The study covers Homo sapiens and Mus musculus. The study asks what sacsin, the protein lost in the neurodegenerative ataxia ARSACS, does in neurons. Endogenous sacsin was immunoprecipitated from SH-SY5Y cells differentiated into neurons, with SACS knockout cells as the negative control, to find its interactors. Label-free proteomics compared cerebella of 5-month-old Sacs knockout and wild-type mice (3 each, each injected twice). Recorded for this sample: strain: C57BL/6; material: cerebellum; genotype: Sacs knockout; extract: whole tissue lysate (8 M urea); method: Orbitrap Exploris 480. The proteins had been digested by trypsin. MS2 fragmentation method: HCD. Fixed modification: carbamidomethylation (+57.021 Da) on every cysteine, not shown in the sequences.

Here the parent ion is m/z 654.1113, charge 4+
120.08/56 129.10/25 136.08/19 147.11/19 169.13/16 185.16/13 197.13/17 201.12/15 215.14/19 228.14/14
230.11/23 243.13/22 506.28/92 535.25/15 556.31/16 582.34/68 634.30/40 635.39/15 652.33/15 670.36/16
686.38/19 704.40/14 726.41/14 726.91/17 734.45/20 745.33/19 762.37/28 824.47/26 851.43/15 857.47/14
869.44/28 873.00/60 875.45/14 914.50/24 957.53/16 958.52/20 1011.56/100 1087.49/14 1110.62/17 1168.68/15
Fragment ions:
147.11,y1+ +K
914.50,y8+
1011.56,y9+ +P
506.28,y9++
1110.62,y10+ +V
726.41,y13++ +LEV
824.47,y15++ +PV
873.00,y16++ +P
582.34,y16+++
869.44,b9+
129.10,y1-H2O+
652.33,b7-H2O+
851.43,b9-H2O+
169.13,int PV-CO
197.13,int PV
201.12,int SI
215.14,int LE-CO
228.14,int VQ
243.13,int LE
726.91,y13++ iso1
Candidate: EGPSSIVQAPPVLEVVPPLGRQESK (prob. 90%)
Modified residues: none; Molecular formula: C116H193N31O37; Theoretical neutral mass: 2612.4174 Da; Explained intensity: 61%; Cleavages seen: 7 of 24; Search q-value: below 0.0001; Protein: Cdc42 effector protein 4 (Cdc42ep4, Q9JM96); Organism: Mus musculus